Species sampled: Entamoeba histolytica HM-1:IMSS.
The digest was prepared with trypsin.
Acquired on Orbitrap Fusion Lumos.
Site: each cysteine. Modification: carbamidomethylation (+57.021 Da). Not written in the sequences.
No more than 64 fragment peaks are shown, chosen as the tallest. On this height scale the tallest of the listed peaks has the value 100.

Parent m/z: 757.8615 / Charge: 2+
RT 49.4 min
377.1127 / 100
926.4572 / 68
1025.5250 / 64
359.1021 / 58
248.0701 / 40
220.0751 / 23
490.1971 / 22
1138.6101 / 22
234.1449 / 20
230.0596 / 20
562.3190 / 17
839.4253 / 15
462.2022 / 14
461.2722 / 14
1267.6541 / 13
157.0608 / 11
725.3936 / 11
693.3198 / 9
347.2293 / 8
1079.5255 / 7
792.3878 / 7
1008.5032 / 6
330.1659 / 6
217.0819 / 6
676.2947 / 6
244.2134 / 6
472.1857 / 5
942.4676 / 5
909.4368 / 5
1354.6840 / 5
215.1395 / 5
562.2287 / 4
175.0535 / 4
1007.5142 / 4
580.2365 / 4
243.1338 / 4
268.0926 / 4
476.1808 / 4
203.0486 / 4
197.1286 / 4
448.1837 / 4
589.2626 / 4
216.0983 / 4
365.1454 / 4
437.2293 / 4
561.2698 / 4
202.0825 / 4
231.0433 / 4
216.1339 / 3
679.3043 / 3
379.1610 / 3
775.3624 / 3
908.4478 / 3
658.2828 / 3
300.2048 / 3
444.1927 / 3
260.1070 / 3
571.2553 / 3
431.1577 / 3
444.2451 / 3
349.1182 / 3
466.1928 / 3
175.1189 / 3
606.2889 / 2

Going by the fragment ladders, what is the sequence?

Precursor: m/z 757.8615; charge: 2+; neutral mass: 1513.708 Da.

With water plus a proton (19.018) as the starting point, the y ladder from the C-terminus reads:
y2 234.1449: +215.1271 = possibly K + S
y3 347.2293: +113.0844 = L/I
y4 461.2722: +114.0429 = N
y5 562.3190: +101.0468 = T
y7 839.4253: +277.1063 = possibly N + Y
y8 926.4572: +87.0319 = S
y9 1025.5250: +99.0678 = V
y10 1138.6101: +113.0851 = L/I
y11 1267.6541: +129.0440 = E
y12 1354.6840: +87.0299 = S
End of the y ladder to MH+: 160.03 = C(+57.02)

b series, read from the N-terminus, starting from a proton (1.007):
b2 248.0701: +247.0628 = possibly C(+57.02) + S
b3 377.1127: +129.0426 = E
b4 490.1971: +113.0844 = L/I
b5 589.2626: +99.0655 = V
b6 676.2947: +87.0321 = S

Partial sequence: CSELVS[277.1063]TNL[215.1271]. Leu and Ile weigh the same, so both are written L.

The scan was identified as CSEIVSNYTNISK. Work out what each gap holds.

277.1063 Da is NY, whose residues add up to 277.106.
215.1271 Da is SK, whose residues add up to 215.127.
Calculated mass 1513.708 Da; observed 1513.708 Da.

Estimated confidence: almost certain
Fragment annotation:
mz,ion
202.0825,int. SN
215.1395,int. EI-CO
216.0983,int. TN
216.1339,y2-H2O+
217.0819,int. SE
220.0751,a2+
230.0596,b2-H2O+
234.1449,y2+
243.1338,int. EI
248.0701,b2+
330.1659,int. SEI
347.2293,y3+
349.1182,a3+
359.1021,b3-H2O+
365.1454,int. SNY
377.1127,b3+
379.1610,int. NYT
444.2451,y4-NH3+
461.2722,y4+
462.2022,a4+
466.1928,int. SNYT
472.1857,b4-H2O+
490.1971,b4+
561.2698,a5+
562.3190,y5+
571.2553,b5-H2O+
589.2626,b5+
658.2828,b6-H2O+
676.2947,b6+
839.4253,y7+
908.4478,y8-H2O+
909.4368,y8-NH3+
926.4572,y8+
1007.5142,y9-H2O+
1008.5032,y9-NH3+
1025.5250,y9+
1138.6101,y10+
1267.6541,y11+
1354.6840,y12+